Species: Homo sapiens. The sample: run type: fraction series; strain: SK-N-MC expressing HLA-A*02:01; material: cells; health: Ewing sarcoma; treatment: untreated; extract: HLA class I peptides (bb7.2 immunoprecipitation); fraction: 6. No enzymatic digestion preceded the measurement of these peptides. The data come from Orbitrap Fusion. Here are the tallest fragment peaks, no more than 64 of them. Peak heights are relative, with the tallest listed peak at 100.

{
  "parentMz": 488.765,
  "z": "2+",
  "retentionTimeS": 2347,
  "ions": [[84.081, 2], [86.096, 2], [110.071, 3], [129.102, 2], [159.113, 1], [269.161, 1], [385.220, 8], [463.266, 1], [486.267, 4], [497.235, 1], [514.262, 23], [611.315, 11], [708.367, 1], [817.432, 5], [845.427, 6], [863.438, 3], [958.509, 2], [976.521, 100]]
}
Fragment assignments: y2 (269.161), y4 (463.266), b3 (385.220), b4 (514.262), b5 (611.315), b6 (708.367), b7 (845.427), b4-NH3 (497.235), a4 (486.267), a7 (817.432), prec (976.521), L/I immonium (86.096), H immonium (110.071)
Ranking:
1. RLDEPPHI [very strong]
Modified residues: none; Theoretical neutral mass: 975.5138 Da; Bond coverage: 5 of 7; Organism: Homo sapiens; Neutral mass: 975.515 Da